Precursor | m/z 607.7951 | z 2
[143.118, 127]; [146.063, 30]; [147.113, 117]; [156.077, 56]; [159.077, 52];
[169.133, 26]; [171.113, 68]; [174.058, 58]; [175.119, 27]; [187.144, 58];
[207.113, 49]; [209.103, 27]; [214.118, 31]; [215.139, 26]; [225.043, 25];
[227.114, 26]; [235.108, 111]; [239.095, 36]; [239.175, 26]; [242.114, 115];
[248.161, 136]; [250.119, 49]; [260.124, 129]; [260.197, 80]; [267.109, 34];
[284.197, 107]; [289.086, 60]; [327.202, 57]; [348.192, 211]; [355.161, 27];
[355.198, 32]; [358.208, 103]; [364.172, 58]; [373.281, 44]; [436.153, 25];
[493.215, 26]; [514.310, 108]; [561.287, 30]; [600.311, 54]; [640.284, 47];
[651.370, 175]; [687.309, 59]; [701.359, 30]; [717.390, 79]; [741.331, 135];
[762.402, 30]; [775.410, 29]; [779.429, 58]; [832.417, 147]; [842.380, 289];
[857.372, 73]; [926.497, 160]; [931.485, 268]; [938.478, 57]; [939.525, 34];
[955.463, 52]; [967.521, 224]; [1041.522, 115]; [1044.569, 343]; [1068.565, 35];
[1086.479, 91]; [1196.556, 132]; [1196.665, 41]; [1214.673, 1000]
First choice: TGTITTFEHAH (very strong, 99%)
Elemental formula: C53H79N15O18
Monoisotopic mass: 1213.5728 Da
Precursor error: +2.4 ppm
Explained intensity: 17%
Backbone bonds with an ion: 9 of 10
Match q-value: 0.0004
From protein: Elongation factor 2 (Eef2, P58252)
Measured neutral mass: 1213.576 Da
Order not shown by the fragments: T1-G2
Matched peaks: 156.077 -> y1, 159.077 -> b2, 209.103 -> y2-H2O, 227.114 -> y2, 242.114 -> b3-H2O, 260.124 -> b3, 355.198 -> b4-H2O, 364.172 -> y3, 493.215 -> y4, 640.284 -> y5, 741.331 -> y6, 842.380 -> y7, 955.463 -> y8

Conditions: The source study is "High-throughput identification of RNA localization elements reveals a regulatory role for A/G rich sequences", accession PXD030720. Material from Mus musculus was analysed. Cleaved with trypsin. Instrument: Q Exactive HF. Peaks come from MaxQuant's processed lists, in which most multiply charged fragments are given as 1+.